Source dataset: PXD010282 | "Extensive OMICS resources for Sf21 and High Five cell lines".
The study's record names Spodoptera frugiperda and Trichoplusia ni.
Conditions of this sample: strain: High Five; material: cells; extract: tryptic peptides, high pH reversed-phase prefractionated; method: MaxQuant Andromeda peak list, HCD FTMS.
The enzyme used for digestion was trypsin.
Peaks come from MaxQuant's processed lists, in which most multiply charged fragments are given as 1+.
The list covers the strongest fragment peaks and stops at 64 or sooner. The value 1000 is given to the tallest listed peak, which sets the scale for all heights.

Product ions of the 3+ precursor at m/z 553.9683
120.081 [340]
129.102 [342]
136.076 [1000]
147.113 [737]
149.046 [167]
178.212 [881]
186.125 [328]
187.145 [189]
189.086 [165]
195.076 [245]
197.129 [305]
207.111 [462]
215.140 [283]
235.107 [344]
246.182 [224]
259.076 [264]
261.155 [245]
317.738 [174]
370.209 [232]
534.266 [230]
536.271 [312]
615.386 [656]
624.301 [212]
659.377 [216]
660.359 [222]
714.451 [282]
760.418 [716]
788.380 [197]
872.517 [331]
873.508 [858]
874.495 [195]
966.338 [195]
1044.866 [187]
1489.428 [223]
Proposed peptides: {"QLQTTSEGTVQQLVK": "probable, 90%"}
Modified residues: none
Formula: C70H122N20O26
Monoisotopic mass: 1658.8839 Da
Precursor error: -0.5 ppm
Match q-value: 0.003
Residues whose order the peaks leave open: Q1-Q3, T4-E7, G8-T9, Q11-L13
Ions assigned:
147.113,y1 +K
246.182,y2 +V
615.386,y5 +QQL
714.451,y6 +V
872.517,y8 +GT
370.209,b3 +QLQ
788.380,b7
129.102,y1-18